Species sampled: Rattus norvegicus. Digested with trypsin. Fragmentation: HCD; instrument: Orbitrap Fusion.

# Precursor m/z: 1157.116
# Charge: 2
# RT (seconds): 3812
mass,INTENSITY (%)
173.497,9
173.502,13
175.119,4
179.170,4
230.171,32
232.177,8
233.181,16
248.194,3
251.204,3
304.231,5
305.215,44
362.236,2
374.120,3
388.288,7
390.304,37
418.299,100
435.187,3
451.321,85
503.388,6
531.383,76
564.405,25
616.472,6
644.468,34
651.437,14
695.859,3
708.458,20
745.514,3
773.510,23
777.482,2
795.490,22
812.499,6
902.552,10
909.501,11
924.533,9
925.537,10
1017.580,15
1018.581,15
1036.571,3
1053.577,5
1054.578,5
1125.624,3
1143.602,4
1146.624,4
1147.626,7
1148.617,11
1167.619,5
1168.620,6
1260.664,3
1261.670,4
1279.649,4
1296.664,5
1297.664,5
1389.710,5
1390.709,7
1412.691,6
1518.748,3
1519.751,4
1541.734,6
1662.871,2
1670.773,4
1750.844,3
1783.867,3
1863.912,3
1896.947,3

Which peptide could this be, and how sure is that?
(tmtpro)-LLLEEDENEESGSIK(tmtpro)
Reliability: confident, 99%
Runners-up: nothing close

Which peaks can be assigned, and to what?
| m/z | ion |
|---|---|
| 305.215 | tag ion |
| 374.120 | internal EED |
| 390.304 | a1 |
| 418.299 | b1 |
| 451.321 | y1 |
| 503.388 | a2 |
| 531.383 | b2 |
| 564.405 | y2 |
| 616.472 | a3 |
| 644.468 | b3 |
| 651.437 | y3 |
| 708.458 | y4 |
| 745.514 | a4 |
| 773.510 | b4 |
| 777.482 | y5-18 |
| 795.490 | y5 |
| 902.552 | b5 |
| 924.533 | y6 |
| 925.537 | y6 isotope |
| 1017.580 | b6 |
| 1018.581 | b6 isotope |
| 1053.577 | y7 |
| 1054.578 | y7 isotope |
| 1146.624 | b7 |
| 1148.617 | precursor-17^2+ |
| 1167.619 | y8 |
| 1168.620 | y8 isotope |
| 1260.664 | b8 |
| 1261.670 | b8 isotope |
| 1296.664 | y9 |
| 1297.664 | y9 isotope |
| 1389.710 | b9 |
| 1390.709 | b9 isotope |
| 1518.748 | b10 |
| 1519.751 | b10 isotope |

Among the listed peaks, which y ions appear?
y1, y2, y3, y4, y5, y6, y7, y8 and y9.

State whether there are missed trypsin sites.
No missed sites.

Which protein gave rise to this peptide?
DnaJ heat shock protein family (Hsp40) member C13 (Dnajc13, A0A8I6AFJ7), residues 842 to 856.